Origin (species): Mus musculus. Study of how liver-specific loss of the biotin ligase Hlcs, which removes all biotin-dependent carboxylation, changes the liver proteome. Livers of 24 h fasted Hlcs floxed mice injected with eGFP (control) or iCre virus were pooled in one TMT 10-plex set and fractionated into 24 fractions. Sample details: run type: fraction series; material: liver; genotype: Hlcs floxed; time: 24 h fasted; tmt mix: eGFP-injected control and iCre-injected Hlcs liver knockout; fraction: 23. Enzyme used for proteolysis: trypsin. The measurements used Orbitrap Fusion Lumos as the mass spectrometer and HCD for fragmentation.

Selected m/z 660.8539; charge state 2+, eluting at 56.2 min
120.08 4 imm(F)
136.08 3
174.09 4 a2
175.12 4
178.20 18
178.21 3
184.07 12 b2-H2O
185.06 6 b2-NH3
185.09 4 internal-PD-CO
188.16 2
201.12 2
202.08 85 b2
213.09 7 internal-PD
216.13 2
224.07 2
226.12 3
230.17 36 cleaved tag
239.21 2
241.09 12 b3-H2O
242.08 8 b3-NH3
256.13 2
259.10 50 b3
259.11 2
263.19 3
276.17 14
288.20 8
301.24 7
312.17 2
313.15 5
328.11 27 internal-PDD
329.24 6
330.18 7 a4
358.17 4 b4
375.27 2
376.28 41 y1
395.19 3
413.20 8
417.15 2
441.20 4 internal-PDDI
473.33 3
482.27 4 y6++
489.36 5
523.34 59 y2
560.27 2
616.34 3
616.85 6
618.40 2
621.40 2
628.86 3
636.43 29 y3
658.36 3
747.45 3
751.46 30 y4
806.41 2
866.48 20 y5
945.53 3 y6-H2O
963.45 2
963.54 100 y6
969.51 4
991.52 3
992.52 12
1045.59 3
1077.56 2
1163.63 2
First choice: NSGVPDDIFK[TMT6plex]
Match confidence: very high, 99%
Elemental formula: C56[13C]4H94N13[15N]O19 | Theoretical neutral mass: 1319.6924 Da | Matched intensity: 77% | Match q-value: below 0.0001 | From protein: Protein flightless-1 homolog (Flii, Q9JJ28) | Residues: 93-102